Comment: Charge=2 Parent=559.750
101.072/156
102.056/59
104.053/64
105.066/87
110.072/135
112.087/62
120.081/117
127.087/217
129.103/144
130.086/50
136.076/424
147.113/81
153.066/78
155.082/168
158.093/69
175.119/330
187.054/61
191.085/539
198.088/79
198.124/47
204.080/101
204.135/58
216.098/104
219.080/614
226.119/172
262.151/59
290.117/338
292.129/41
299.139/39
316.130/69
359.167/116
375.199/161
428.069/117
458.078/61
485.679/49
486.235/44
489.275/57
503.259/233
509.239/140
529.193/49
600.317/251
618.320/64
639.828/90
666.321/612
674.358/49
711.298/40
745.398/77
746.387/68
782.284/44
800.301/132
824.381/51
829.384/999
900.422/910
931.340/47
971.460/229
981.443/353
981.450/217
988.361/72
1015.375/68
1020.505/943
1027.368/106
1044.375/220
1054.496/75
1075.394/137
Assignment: M(+15.99)AAYYQAER, 99%
Modifications: oxidation on M1; Monoisotopic mass: 1117.4862 Da; Share of listed intensity explained: 54%; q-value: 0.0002; Protein's organism: Trypanosoma brucei; Observed mass: 1117.485 Da; Stretches of unproven order: A7-E8
Peak assignments:
imm. Q 101.072
imm. E 102.056
imm. M 104.053
imm. R-NH3 112.087
imm. Y 136.076
b2-CH4SO 155.082
y1-NH3 158.093
y1 175.119
a2 191.085
b2 219.080
b3-CH4SO 226.119
b3 290.117
int YQ 292.129
y3 375.199
y8^2+ 486.235
y4 503.259
y5 666.321
y6 829.384
y7 900.422
y8 971.460

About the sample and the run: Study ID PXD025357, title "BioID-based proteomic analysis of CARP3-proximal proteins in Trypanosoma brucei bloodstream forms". The sample is from Trypanosoma brucei. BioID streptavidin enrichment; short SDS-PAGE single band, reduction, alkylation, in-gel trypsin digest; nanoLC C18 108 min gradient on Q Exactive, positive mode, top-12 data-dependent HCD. Sample conditions: material: cells; time: bloodstream form. Cleavage enzyme: trypsin. Instrument: Q Exactive. Fragment peaks have been charge-reduced to 1+ wherever their charge could be determined.